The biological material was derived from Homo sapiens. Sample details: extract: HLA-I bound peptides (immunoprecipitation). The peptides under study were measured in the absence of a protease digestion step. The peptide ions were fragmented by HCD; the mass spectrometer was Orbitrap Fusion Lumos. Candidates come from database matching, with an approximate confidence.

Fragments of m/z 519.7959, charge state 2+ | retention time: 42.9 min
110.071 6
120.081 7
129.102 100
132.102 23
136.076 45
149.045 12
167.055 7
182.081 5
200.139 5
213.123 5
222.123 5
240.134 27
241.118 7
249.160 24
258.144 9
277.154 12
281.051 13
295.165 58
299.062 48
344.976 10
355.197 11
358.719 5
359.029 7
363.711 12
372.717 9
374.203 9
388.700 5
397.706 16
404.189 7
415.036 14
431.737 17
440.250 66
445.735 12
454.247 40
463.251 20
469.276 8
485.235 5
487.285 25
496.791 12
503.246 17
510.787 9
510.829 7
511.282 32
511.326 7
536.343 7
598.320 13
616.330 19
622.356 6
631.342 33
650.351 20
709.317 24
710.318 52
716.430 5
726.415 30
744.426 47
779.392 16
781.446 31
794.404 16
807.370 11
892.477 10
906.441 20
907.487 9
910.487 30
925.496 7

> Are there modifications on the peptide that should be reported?
No modification to report.

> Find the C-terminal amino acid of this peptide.
Leucine or isoleucine (L/I).

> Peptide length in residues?
Residues: 9.

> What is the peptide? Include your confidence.
KESSAKLYI 99%

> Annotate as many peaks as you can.
y1 (132.102); imm(Y) (136.076); internal-AK (200.139); b2-H2O (240.134); b2-NH3 (241.118); b2 (258.144); y2-H2O (277.154); y2 (295.165); b7-H2O^2+ (363.711); b7^2+ (372.717); internal-SSAK (374.203); b8-NH3^2+ (445.735); b8^2+ (454.247); b5-H2O (485.235); b5 (503.246); precursor-H2O^2+ (510.787); precursor-NH3^2+ (511.282); y4 (536.343); b6 (631.342); a7 (716.430); b7-H2O (726.415); b7 (744.426); y7 (781.446); y8-H2O (892.477); b8 (907.487); y8 (910.487)

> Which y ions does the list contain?
y1, y2, y4, y7 and y8.

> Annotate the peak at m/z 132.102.
That peak, m/z 132.102, is y1: the last residue (I), charge 1+.

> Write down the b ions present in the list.
b2, b5, b6, b7 and b8.

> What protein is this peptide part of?
THO complex subunit 2 (THOC2, Q8NI27), residues 1432 to 1440.